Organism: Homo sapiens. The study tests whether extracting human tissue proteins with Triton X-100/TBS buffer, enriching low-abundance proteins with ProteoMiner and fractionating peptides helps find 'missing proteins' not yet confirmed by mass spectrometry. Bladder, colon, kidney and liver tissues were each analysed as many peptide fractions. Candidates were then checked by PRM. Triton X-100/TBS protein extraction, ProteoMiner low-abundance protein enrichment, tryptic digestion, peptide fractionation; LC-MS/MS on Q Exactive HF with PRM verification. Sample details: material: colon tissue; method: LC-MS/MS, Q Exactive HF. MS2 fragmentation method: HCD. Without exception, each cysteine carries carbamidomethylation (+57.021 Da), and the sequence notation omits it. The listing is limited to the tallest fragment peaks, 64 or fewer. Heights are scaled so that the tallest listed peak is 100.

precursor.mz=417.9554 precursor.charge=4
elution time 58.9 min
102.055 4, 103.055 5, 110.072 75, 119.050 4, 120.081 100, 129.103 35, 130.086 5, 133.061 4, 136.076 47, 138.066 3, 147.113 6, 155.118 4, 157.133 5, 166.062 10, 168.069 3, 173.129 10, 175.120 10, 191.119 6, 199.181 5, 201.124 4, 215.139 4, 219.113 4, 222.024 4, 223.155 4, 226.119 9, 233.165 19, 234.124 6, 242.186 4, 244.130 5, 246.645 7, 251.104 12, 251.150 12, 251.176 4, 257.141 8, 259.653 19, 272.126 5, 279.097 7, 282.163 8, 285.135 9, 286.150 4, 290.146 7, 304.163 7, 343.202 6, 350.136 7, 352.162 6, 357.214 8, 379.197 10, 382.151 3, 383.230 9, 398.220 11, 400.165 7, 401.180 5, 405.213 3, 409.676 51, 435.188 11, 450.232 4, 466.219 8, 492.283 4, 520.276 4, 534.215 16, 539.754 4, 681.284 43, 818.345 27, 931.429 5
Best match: LKDYAFIHFDERD [99%]
Mods: none; Formula: C77H109N19O23; Precursor mass error: -1.1 ppm; Explained intensity: 66%; Bonds covered: 9 of 12; Source protein: Heterogeneous nuclear ribonucleoprotein Q (SYNCRIP, O60506); Taxon: Homo sapiens; Neutral mass: 1667.792 Da
Fragment annotation:
Imm-E: 102.055
Imm-H: 110.072
Imm-F: 120.081
Imm-Y: 136.076
int AF-CO: 191.119
int AF: 219.113
int IH-CO: 223.155
b2+: 242.186
int KD: 244.130
int DY-CO: 251.104
int IH: 251.150
int HF-CO: 257.141
int DY: 279.097
int HF: 285.135
int ER: 286.150
y2+: 290.146
int DYA: 350.136
b3+: 357.214
int FIH: 398.220
int HFD: 400.165
y3-H2O+: 401.180
y6++: 409.676
y7++: 466.219
a4+: 492.283
b4+: 520.276
y4+: 534.215
y8++: 539.754
y5+: 681.284
y6+: 818.345
y7+: 931.429